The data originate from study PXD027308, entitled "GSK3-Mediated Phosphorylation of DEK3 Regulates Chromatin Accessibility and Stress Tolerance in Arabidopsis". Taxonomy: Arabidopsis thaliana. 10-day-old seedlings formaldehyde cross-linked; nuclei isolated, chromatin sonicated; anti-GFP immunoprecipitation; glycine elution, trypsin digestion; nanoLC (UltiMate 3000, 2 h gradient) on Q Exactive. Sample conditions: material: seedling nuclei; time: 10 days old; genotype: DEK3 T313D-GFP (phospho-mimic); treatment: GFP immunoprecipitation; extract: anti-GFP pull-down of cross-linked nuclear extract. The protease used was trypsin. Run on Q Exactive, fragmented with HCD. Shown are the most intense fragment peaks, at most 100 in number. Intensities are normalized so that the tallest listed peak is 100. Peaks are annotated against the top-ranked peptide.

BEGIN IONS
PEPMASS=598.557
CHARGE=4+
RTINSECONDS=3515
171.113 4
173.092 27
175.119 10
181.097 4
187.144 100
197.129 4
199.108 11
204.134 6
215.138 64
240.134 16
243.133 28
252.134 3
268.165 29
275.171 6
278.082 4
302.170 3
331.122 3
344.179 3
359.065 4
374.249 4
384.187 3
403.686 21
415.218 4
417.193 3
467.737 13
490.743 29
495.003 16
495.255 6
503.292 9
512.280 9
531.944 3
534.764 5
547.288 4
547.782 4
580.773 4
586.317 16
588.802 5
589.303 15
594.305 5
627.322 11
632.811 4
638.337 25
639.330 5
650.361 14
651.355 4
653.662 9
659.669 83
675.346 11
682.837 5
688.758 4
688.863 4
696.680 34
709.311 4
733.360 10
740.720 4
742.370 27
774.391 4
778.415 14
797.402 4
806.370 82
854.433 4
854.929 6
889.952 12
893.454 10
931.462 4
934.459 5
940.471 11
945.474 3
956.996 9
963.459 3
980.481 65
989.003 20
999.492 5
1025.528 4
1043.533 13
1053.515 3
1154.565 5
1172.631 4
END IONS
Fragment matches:
171.11  int PT-28
173.09  b2
181.10  int PT-18
187.14  int TI-28
197.13  int TI-18
199.11  int PT
204.13  y2
215.14  int TI
243.13  int IE
268.17  b3-18
275.17  y3
302.17  int TSL
344.18  int TIE
384.19  int PTAN
403.69  y8^2
415.22  b4
467.74  y9^2
512.28  b5
531.94  y15^3
588.80  y11^2
594.31  precursor-17^4
627.32  y18^3
659.67  y19^3
682.84  y13^2
709.31  y7
733.36  y14^2
742.37  y8-64
797.40  y15^2
806.37  y8
854.43  y16^2
854.93  y16^2 13C
889.95  y17^2
931.46  y18-18^2
934.46  y9
940.47  y18^2
957.00  y19-64^2
980.48  y19-17^2
989.00  y19^2
1053.52  y20^2
Best match: ATIEPTANKTTSLEKPSEAM[+15.9949]AGK
Match probability: 99%
Molecular formula: C100H171N27O38S
Calculated mass: 2390.1999 Da
Intensity explained: 68%
Backbone bonds with an ion: 15 of 22
Precursor neutral mass: 2390.199 Da